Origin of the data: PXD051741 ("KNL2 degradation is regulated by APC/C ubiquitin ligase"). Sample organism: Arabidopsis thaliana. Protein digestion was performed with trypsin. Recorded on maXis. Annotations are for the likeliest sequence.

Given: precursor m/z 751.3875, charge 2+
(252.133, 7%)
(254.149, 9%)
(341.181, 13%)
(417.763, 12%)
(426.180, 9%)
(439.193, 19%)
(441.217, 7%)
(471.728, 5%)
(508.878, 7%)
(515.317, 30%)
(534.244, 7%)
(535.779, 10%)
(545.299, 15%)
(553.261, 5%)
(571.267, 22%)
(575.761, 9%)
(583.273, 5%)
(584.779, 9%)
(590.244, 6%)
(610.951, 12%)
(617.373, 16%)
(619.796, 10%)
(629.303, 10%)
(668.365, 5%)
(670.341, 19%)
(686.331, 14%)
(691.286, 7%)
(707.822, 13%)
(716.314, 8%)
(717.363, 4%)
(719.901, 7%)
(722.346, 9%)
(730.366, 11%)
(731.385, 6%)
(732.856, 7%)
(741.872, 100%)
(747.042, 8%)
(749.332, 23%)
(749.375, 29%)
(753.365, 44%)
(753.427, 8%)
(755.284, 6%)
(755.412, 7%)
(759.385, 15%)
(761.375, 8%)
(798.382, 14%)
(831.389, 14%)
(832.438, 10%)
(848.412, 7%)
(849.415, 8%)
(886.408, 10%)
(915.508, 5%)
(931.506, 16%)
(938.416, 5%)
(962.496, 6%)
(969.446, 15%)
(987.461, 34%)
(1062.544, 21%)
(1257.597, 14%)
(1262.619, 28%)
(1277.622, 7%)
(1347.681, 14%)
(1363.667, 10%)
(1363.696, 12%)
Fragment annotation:
- b3, 341.181
- y5, 515.317
- b10-NH3²⁺, 534.244
- b5-H2O, 553.261
- b5, 571.267
- b12-H2O²⁺, 619.796
- b6, 670.341
- y8, 832.438
- b8, 886.408
- y9, 931.506
- b9-H2O, 969.446
- b9, 987.461
Putative IDs:
  [Delta:H(2)C(2)]-KADTEVSETPTAVK (confidence 0.30)